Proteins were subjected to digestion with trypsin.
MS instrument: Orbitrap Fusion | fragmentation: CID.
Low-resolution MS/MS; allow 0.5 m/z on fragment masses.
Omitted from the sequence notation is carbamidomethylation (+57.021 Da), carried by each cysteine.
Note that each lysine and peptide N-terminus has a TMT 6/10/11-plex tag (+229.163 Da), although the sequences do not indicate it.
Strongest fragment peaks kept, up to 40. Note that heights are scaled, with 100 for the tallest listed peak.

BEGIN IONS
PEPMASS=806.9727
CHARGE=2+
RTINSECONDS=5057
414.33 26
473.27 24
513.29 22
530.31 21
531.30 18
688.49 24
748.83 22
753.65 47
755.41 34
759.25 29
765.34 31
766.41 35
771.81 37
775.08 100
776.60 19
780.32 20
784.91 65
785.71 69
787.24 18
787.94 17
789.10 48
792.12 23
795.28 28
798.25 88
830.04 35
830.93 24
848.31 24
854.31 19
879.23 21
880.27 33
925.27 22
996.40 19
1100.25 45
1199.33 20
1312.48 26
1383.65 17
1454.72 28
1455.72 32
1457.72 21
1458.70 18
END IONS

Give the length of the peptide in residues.
Residues: 13.

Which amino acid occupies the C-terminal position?
Arginine (R)

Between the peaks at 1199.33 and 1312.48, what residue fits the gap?
The spacing comes out at 113.15. That corresponds to leucine or isoleucine (L/I), residue mass 113.08.

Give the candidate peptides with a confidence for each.
1) ALVNQVAATVQNR	99%

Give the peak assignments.
b2: 414.33
b3: 513.29
b5: 755.41
y7: 759.25
parent-H2O++: 798.25
b6: 854.31
b7: 925.27
b8: 996.40
y10: 1100.25
y11: 1199.33
y12: 1312.48